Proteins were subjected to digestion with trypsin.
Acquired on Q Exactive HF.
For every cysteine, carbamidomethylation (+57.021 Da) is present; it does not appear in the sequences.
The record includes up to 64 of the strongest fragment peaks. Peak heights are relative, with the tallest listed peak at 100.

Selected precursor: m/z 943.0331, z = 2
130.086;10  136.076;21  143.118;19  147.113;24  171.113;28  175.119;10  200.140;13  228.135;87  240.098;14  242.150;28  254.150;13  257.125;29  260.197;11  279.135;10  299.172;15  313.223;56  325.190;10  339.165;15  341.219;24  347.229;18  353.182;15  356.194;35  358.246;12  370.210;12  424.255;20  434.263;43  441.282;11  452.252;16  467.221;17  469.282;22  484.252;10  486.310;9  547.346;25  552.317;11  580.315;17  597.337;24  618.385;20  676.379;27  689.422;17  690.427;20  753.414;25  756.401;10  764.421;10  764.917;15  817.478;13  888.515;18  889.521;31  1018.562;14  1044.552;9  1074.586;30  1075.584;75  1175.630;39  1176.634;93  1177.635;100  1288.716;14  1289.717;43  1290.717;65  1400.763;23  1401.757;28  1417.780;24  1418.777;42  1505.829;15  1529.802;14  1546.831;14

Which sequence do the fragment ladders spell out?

Precursor m/z 943.0331, charge 2+, neutral mass 1884.052 Da.

y ions read from the C-terminal end; the starting point is water plus a proton (19.018):
y1 147.113: +128.095 = K
y2 260.197: +113.084 = L/I
y3 347.229: +87.032 = S
y4 434.263: +87.034 = S
y5 547.346: +113.083 = L/I
y6 618.385: +71.039 = A
y7 689.422: +71.037 = A
y8 817.478: +128.056 = Q
y9 888.515: +71.037 = A
y(n) 1074.586: +186.071 = a gap, perhaps W, or A + D, or E + G
y(n) 1175.630: +101.044 = T
y(n) 1288.716: +113.086 = L/I
Remaining mass between the last y ion and MH+: 596.34 = a gap, not read here

The b series goes from the N-terminus, and its starting value is a proton (1.007):
b2 171.113: +170.106 = a gap, perhaps A + V, or G + L/I
b3 228.135: +57.022 = G
b4 341.219: +113.084 = L/I
b5 469.282: +128.063 = Q
b6 597.337: +128.055 = Q

That gives <170.106>GLQQLT<186.071>AQAALSSLK; these steps do not settle the rest. L stands for leucine or isoleucine, which have the same mass.

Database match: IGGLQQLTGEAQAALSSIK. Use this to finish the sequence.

The gap of 170.106 is IG, calculated 170.106.
The gap of 186.071 is GE, calculated 186.064.
Its calculated mass is 1884.032 Da, and the precursor gives 1884.052.

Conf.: 99%
Peak labels: 228.135: b3 | 313.223: a4 | 434.263: y4 | 1175.630: y12 | 356.194: int. GGLQ | 1074.586: y11 | 171.113: b2 | 547.346: y5 | 147.113: y1 | 597.337: b6 | 341.219: b4 | 469.282: b5 | 618.385: y6 | 143.118: a2 | 347.229: y3 | 888.515: y9 | 580.315: b6-NH3 | 689.422: y7 | 452.252: b5-NH3 | 299.172: int. GLQ | 1288.716: y13 | 817.478: y8 | 200.140: a3 | 370.210: int. LQQ | 260.197: y2 | 441.282: a5 | 130.086: y1-NH3